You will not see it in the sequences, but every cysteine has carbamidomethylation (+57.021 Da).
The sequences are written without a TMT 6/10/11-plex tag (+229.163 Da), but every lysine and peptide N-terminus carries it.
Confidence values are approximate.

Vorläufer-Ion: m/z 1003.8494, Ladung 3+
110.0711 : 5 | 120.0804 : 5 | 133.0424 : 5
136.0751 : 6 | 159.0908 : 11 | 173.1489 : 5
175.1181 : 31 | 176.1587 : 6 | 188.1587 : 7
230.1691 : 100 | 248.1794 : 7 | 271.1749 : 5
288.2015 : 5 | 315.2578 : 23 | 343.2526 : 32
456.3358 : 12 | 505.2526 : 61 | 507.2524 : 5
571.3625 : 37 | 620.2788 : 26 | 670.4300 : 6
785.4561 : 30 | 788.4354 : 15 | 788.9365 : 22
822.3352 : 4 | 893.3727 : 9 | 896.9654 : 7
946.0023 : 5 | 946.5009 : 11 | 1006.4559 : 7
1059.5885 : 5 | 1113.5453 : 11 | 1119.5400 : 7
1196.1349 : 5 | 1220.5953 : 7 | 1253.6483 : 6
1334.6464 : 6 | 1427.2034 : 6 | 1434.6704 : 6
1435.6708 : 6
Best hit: ILDVDWCTSDKVILASDDGCIR
Confidence: 99%
PTMs: only the fixed ones; Elemental formula: C124[13C]8H215N31[15N]2O42S2; Monoisotopic mass: 3008.5353 Da; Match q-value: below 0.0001; From protein: WD repeat-containing protein 11 (Wdr11, Q8K1X1); Location: 797-818; Species: Mus musculus; Order taken from the database: W6-D10, K11-V12, S16-D17, G19-C20
Assignments: y1 (175.12), y2 (288.20), y4 (505.25), y5 (620.28), y7 (822.34), y8 (893.37), y9 (1006.46), y10 (1119.54), y12++ (788.44), b1 (343.25), b2 (456.34), b3 (571.36), b4 (670.43), b5 (785.46), b10 (1434.67), b12++ (946.00), y2-NH3 (271.17), b7-H2O (1113.55), a1 (315.26), imm. C(cam) (133.04), imm. W (159.09), intact tag (230.17), y12++ isotope (788.94), b10 isotope (1435.67)

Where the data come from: Material from Mus musculus was analysed. Experimental condition: material: CD4+ T cell blasts; extract: streptavidin affinity purification; mixed: p110δ-AviTag vs control pull-down, unstimulated vs TCR-stimulated. Peptides were produced with trypsin as the protease. Note that the data were acquired on Q Exactive Plus with HCD fragmentation.